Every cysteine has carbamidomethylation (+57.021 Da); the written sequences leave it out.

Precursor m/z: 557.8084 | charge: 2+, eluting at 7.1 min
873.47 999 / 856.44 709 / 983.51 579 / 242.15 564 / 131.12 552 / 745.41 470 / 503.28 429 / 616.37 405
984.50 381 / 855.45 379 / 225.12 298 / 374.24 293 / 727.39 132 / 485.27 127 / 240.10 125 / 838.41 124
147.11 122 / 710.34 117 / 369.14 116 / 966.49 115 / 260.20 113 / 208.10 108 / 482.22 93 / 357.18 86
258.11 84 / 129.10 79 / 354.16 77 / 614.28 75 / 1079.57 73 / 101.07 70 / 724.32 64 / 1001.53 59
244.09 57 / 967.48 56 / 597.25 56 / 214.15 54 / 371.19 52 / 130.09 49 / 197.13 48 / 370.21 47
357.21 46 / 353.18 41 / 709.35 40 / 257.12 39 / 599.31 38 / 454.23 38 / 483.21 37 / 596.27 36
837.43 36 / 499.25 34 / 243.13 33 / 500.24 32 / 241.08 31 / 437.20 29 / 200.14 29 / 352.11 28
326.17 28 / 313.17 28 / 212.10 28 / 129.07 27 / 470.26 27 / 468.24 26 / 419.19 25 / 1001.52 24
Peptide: LQQEIENLK
Assignment confidence: favoured
Next best: LQQELENLK, outside chance
Measured neutral mass: 1113.602 Da
Identified fragments (best match): 147.11: y1 | 260.20: y2 | 374.24: y3 | 503.28: y4 | 616.37: y5 | 745.41: y6 | 873.47: y7 | 1001.53: y8 | 242.15: b2 | 370.21: b3 | 499.25: b4 | 129.10: y1-H2O | 130.09: y1-NH3 | 357.21: y3-NH3 | 485.27: y4-H2O | 855.45: y7-H2O | 856.44: y7-NH3 | 983.51: y8-H2O | 984.50: y8-NH3 | 225.12: b2-NH3 | 353.18: b3-NH3 | 482.22: b4-NH3 | 214.15: a2 | 240.10: internal QE-H2O | 243.13: internal EI | 244.09: internal EN | 257.12: internal QQ | 258.11: internal QE | 357.18: internal IEN | 371.19: internal QEI | 470.26: internal IENL | 500.24: internal QEIE | 101.07: immonium Q

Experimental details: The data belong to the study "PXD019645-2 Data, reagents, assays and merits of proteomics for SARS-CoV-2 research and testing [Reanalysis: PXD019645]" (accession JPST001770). Cell line proteomes, deep-scale with peptide fractionation; LC-MS/MS on an Orbitrap Fusion Lumos; reanalysed with MaxQuant. Digestion of the proteins employed trypsin. Mass spectrometer: Orbitrap Fusion Lumos.